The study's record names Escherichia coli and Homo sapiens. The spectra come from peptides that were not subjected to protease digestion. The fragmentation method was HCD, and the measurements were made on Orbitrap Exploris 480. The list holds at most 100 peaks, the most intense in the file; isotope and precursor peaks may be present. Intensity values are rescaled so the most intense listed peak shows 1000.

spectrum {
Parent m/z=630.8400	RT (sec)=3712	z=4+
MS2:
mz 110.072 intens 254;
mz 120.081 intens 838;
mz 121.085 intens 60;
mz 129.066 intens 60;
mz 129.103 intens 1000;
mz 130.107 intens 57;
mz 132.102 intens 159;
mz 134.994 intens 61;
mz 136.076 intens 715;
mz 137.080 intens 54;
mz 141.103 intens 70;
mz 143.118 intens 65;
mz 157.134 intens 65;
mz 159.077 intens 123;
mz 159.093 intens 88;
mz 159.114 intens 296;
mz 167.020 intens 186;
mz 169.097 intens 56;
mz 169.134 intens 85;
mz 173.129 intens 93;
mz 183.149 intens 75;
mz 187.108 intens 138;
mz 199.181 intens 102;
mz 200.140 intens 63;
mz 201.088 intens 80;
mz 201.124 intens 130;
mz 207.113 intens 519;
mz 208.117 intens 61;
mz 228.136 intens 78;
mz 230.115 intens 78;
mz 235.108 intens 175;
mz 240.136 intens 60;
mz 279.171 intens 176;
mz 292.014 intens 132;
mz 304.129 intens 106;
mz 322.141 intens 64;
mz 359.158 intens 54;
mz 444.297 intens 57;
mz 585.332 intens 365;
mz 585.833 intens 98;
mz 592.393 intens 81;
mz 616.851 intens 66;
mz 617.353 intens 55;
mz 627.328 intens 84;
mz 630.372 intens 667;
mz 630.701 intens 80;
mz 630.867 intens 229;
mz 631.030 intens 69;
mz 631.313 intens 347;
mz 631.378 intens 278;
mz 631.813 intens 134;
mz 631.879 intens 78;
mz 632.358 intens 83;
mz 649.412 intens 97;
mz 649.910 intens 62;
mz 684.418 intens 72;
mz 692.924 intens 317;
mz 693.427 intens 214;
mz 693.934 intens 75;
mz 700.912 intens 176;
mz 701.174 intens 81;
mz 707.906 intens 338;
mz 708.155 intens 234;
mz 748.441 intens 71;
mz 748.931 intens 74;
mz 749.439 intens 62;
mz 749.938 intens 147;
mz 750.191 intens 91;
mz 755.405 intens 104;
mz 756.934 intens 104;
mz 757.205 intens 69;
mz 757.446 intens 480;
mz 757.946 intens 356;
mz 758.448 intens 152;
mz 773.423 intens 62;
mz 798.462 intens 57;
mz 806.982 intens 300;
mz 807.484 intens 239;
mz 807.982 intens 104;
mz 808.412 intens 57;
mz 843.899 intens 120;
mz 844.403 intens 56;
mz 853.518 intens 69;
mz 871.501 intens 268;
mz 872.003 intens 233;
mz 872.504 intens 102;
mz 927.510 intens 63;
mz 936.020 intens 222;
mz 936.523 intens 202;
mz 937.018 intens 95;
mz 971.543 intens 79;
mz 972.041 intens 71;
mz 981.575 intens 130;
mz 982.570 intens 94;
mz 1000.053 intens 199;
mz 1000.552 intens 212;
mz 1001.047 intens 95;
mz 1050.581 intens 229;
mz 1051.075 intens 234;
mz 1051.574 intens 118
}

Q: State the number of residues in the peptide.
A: 23 residues in total.

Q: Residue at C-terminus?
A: That is arginine (R).

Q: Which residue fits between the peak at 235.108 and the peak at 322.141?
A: The gap comes to 87.033. The residue that fits is serine (S), residue mass 87.032.

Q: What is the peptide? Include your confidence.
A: AYSVTGAEEVESNGSLQKLIRIR (99%)

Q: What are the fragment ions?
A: Imm-Y at 136.076, a2 at 207.113, y13^2 at 757.446, y13^2 iso1 at 757.946, y12^2 at 692.924, y14^2 at 806.982, y15^2 at 871.501, y14^2 iso1 at 807.484, y19^2 iso1 at 1051.075, y15^2 iso1 at 872.003, y19^2 at 1050.581, y16^2 at 936.020, y12^2 iso1 at 693.427, y18^2 iso1 at 1000.552, y16^2 iso1 at 936.523, y18^2 at 1000.053, b2 at 235.108, y13^2 iso2 at 758.448, y19^2 iso2 at 1051.574, b3-H2O at 304.129, y14^2 iso2 at 807.982, y15^2 iso2 at 872.504, y11^2 at 649.412, y16^2 iso2 at 937.018, y18^2 iso2 at 1001.047, y10^2 at 592.393, y17^2 at 971.543, internal-TGA at 230.115, y12^2 iso2 at 693.934, y13-NH3^2 at 748.931, y12-NH3^2 at 684.418, y13-H2O^2 at 748.441, y17^2 iso1 at 972.041, b3 at 322.141, y16-NH3^2 at 927.510, y11^2 iso1 at 649.910, y13-NH3^2 iso1 at 749.439, a2 iso1 at 208.117, y14-NH3^2 at 798.462, Imm-Y iso1 at 137.080, internal-TGAE at 359.158

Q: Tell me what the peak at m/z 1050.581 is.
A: m/z 1050.581 represents y19^2, namely the last 19 residues (TGAEEVESNGSLQKLIRIR), charge 2+.

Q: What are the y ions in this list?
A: y10, y11, y12, y13, y14, y15, y16, y17, y18 and y19.